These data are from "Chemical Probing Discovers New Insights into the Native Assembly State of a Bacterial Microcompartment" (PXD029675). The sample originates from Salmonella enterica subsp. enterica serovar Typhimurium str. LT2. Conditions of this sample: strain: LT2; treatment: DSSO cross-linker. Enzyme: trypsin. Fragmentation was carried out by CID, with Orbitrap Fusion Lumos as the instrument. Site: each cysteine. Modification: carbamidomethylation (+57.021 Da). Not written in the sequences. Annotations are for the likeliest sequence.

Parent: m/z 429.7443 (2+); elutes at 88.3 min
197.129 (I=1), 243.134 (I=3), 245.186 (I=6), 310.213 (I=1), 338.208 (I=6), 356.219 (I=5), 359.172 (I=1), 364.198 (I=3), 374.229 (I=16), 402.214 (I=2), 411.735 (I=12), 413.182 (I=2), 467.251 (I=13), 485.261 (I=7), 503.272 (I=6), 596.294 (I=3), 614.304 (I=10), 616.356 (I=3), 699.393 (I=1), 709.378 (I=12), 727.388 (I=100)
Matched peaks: b6 727.388; y3 374.229; b4-H2O 467.251; b6-H2O 709.378; b5 614.304; b4 485.261; y4 503.272; y2 245.186; b3-H2O 338.208; b3 356.219; b5-H2O 596.294; b2 243.134; y5 616.356; a6 699.393
Best candidate: ELLEELL (98%)
Monoisotopic mass: 857.4746 Da
Error: -0.6 ppm
Precursor neutral mass: 857.474 Da
Order not fixed by the main ion series: E1-L2